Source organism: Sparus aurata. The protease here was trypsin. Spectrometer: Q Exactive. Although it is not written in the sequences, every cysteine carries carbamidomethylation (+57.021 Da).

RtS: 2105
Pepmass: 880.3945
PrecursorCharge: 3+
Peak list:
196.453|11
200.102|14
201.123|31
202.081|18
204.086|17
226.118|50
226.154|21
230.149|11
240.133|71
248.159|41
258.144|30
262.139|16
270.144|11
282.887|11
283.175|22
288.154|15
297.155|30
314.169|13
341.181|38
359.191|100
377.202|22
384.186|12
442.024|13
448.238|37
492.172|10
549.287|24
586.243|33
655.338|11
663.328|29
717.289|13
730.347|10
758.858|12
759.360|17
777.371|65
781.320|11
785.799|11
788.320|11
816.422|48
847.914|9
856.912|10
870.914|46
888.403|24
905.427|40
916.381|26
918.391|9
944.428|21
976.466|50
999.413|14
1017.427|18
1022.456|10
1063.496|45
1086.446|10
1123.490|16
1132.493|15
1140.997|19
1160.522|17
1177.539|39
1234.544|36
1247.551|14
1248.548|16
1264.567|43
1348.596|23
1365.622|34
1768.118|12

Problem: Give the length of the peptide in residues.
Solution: It has 26 residues.

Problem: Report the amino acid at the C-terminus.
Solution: Lysine, K.

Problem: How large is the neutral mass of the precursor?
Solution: 2638.162 Da; that is (m/z − 1.00728) times 3.

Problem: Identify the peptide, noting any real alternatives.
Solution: {"ASVTPQASSDMAQTSNSAQNNTAETK": "90%"}

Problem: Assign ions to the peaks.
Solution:
* 200.102 = internal QA
* 201.123 = internal VT
* 202.081 = internal SN
* 226.118 = internal PQ
* 230.149 = a3
* 240.133 = b3-H2O
* 248.159 = y2
* 258.144 = b3
* 270.144 = internal SVT-H2O
* 288.154 = internal SVT
* 297.155 = internal PQA
* 341.181 = b4-H2O
* 359.191 = b4
* 377.202 = y3
* 384.186 = internal PQAS
* 448.238 = y4
* 549.287 = y5
* 586.243 = internal PQASSD
* 655.338 = b7
* 663.328 = y6
* 759.360 = y7-H2O
* 777.371 = y7
* 888.403 = y8-NH3
* 905.427 = y8
* 944.428 = b10
* 976.466 = y9
* 1063.496 = y10
* 1132.493 = y22-NH3^2
* 1140.997 = y22^2
* 1160.522 = y11-NH3
* 1177.539 = y11
* 1247.551 = y12-NH3
* 1248.548 = y12-NH3 iso1
* 1264.567 = y12
* 1348.596 = y13-NH3
* 1365.622 = y13